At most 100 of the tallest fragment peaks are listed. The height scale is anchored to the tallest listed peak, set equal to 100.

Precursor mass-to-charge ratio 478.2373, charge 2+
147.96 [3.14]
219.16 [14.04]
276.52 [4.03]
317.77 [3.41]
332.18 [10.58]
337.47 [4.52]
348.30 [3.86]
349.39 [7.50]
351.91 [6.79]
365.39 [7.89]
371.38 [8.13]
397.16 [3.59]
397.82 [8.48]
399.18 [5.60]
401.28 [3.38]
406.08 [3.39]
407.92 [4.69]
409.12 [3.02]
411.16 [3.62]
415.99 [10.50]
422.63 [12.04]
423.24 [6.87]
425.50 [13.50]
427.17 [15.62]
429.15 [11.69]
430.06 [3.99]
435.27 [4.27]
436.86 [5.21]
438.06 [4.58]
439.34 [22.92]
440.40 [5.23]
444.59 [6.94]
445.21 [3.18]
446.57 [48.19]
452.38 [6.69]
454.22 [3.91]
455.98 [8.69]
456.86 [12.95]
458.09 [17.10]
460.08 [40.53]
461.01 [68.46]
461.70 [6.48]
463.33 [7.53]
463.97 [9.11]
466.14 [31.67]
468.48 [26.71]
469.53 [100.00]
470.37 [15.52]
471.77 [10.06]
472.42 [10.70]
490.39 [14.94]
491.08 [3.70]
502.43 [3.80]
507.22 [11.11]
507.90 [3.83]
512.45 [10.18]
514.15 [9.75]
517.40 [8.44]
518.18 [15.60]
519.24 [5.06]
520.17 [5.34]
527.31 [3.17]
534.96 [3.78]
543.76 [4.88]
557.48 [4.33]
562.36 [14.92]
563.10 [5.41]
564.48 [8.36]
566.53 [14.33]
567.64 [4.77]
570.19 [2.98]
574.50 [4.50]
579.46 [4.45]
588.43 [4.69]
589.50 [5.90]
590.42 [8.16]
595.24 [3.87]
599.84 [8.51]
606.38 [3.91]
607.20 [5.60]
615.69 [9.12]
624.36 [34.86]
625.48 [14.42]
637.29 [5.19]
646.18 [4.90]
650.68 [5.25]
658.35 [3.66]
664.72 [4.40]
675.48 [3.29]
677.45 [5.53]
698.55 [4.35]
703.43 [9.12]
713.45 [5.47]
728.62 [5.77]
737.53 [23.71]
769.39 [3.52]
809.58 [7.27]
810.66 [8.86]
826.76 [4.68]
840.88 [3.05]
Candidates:
  M[+15.9949]ALNAYTR (good)
Modified residues: oxidation on M1
Theoretical neutral mass: 954.4593 Da
Intensity explained: 23%
Observed mass: 954.460 Da
Labelled peaks: 439.34 [y_3]; 624.36 [y_5]; 737.53 [y_6]; 219.16 [b_2]; 332.18 [b_3]; 517.40 [b_5]; 606.38 [y_5-H2O]; 469.53 [parent-H2O 2+]; 440.40 [y_3 13C]; 625.48 [y_5 13C]

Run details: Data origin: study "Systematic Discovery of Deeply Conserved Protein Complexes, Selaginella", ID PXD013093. Sample source (organism): Selaginella moellendorffii. Sample details: run type: fraction series; material: green tissue; extract: native protein extract, size exclusion chromatography; fraction: SEC fraction 33. Digestion was done with trypsin. MS instrument: Orbitrap Fusion Lumos. Fragment m/z values are accurate only to about 0.5.